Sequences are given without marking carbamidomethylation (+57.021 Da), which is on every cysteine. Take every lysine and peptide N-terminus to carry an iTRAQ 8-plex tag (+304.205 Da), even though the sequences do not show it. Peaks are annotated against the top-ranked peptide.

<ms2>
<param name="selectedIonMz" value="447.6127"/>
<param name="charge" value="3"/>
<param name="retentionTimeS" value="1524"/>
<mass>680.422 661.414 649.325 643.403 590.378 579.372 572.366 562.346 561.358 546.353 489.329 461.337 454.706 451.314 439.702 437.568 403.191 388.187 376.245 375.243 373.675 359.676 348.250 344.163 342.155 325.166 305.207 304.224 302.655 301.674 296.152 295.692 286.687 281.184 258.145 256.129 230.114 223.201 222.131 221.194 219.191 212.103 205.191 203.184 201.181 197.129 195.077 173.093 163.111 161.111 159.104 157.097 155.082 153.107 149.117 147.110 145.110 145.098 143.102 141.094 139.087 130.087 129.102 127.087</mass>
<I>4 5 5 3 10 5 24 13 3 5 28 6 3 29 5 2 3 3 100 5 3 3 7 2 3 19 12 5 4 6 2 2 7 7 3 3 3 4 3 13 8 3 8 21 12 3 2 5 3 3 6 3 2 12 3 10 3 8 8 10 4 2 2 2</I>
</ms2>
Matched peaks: 155.082 -> internal-TA-H2O | 173.093 -> internal-TA | 212.103 -> internal-TQ-H2O | 230.114 -> internal-TQ | 348.250 -> a_1 | 376.245 -> b_1 | 451.314 -> y_1 | 461.337 -> a_2 | 489.329 -> b_2 | 561.358 -> y_2-H2O | 562.346 -> y_2-NH3 | 572.366 -> b_3-H2O | 579.372 -> y_2 | 590.378 -> b_3 | 643.403 -> b_4-H2O | 661.414 -> b_4 | 680.422 -> y_3
Call: AITATQK, 0.99
Mods: only the fixed ones
Chemical formula: C45[13C]14H105N15[15N]2O17
Calculated monoisotopic mass: 1339.8285 Da
Precursor error: -9.1 ppm
Matched intensity: 48%
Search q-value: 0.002
Precursor neutral mass: 1339.816 Da
Cleavage: one end was not made by the enzyme

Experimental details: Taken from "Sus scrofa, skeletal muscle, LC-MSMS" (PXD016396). Source species: Sus scrofa domesticus. Recorded for this sample: run type: fraction series; strain: Duroc x Landrace x Large White crossbred; material: longissimus dorsi skeletal muscle; multiplexed diets: control (1.31% lysine), lysine deficiency (0.83% lysine), lysine rescue, pooled reference; fraction: 14. Cleavage enzyme: trypsin. Fragmentation was carried out by HCD, with Orbitrap Fusion as the instrument.